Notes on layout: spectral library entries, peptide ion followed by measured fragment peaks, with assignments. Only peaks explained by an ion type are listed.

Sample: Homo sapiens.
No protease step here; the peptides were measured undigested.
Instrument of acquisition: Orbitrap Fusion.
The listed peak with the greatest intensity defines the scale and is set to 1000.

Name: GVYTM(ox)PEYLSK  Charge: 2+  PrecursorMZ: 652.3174
• [736.388, 1000] y6
• [136.076, 683] imm Y
• [129.102, 354] a2
• [984.469, 235] y8
• [920.472, 212] y8-CH4SO
• [234.145, 196] y2
• [390.167, 194] int. PEY
• [883.425, 183] y7
• [510.294, 155] y4
• [503.251, 135] int. PEYL
• [347.229, 132] y3
• [227.103, 123] int. PE
• [265.119, 119] int. YT
• [819.430, 97] y7-CH4SO
• [1147.540, 83] y9
• [147.113, 61] y1
• [565.271, 51] y9-H2O²⁺
• [247.108, 50] int. YT-H2O
• [130.086, 46] y1-NH3
• [237.124, 39] int. YT-CO
• [157.097, 34] b2
Probability: 0.99

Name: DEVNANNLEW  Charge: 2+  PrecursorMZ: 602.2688
• [205.097, 1000] y1
• [245.077, 916] b2
• [316.129, 711] y2-H2O
• [217.082, 509] a2
• [159.092, 412] imm W
• [740.287, 307] b7-NH3
• [529.227, 289] b5
• [757.315, 285] b7
• [102.054, 182] imm E
• [300.131, 171] int. NAN
• [344.146, 164] b3
• [342.177, 136] int. NNL
• [414.173, 118] int. NANN
• [870.397, 116] b8
• [643.271, 109] b6
• [853.368, 108] b8-NH3
• [626.243, 88] b6-NH3
• [357.177, 42] int. NLE
• [334.140, 40] y2
• [285.156, 39] int. VNA
Probability: 0.99

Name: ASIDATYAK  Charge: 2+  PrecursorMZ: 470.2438
• [668.327, 1000] y6
• [553.298, 378] y5
• [781.411, 296] y7
• [218.150, 288] y2
• [381.213, 284] y3
• [270.110, 236] int. DAT-H2O
• [136.076, 185] imm Y
• [147.113, 173] y1
• [129.102, 168] y1-H2O
• [288.120, 157] int. DAT
• [482.262, 157] y4
• [159.076, 132] b2
• [201.124, 127] y2-NH3
• [868.443, 89] y8
• [130.086, 87] y1-NH3
• [187.071, 53] int. DA
• [535.288, 51] y5-H2O
• [451.183, 46] int. DATY
• [316.151, 44] int. SID
• [650.315, 39] y6-H2O
• [244.167, 36] a3
• [229.119, 36] int. ID
• [200.139, 27] y2-H2O
Probability: 0.99

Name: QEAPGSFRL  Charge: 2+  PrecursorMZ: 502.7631
• [676.380, 1000] y6
• [579.326, 458] y5
• [747.420, 452] y7
• [338.693, 238] y6²⁺
• [493.758, 133] parent-H2O²⁺
• [437.215, 128] b8²⁺
• [659.352, 121] y6-NH3
• [241.082, 109] b2-NH3
• [311.136, 103] b3-H2O
• [522.303, 102] y4
• [876.458, 94] y8
• [132.102, 86] y1
• [230.114, 76] a2
• [258.109, 72] b2
• [329.147, 56] b3
• [312.120, 52] b3-NH3
• [730.392, 48] y7-NH3
• [120.081, 44] imm F
• [545.284, 43] int. PGSFR
• [435.273, 39] y3
• [729.406, 34] y7-H2O
• [155.082, 33] int. PG
• [271.178, 31] y2-NH3
Probability: 0.99

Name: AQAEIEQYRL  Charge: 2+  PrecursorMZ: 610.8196
• [1021.534, 1000] y8
• [821.452, 390] y6
• [708.369, 347] y5
• [950.495, 319] y7
• [200.103, 239] b2
• [579.326, 138] y4
• [183.077, 122] b2-NH3
• [1132.565, 105] y9-NH3
• [271.141, 75] b3
• [932.486, 52] y7-H2O
• [451.267, 46] y3
• [566.295, 43] y9-H2O²⁺
• [201.087, 37] int. AE
• [690.358, 32] y5-H2O
• [288.204, 27] y2
• [562.298, 23] y4-NH3
• [400.183, 23] b4
• [1004.510, 19] y8-NH3
• [371.193, 18] int. IEQ
• [691.341, 16] y5-NH3
• [254.114, 16] b3-NH3
• [172.108, 16] a2
• [1003.521, 16] y8-H2O
• [243.134, 15] int. EI
• [240.099, 14] int. EQ-H2O
• [258.109, 13] int. EQ
• [314.172, 13] int. AEI
• [933.477, 13] y7-NH3
• [271.176, 13] y2-NH3
• [173.093, 12] int. AE-CO
• [434.242, 12] y3-NH3
• [804.425, 12] y6-NH3
Probability: 0.99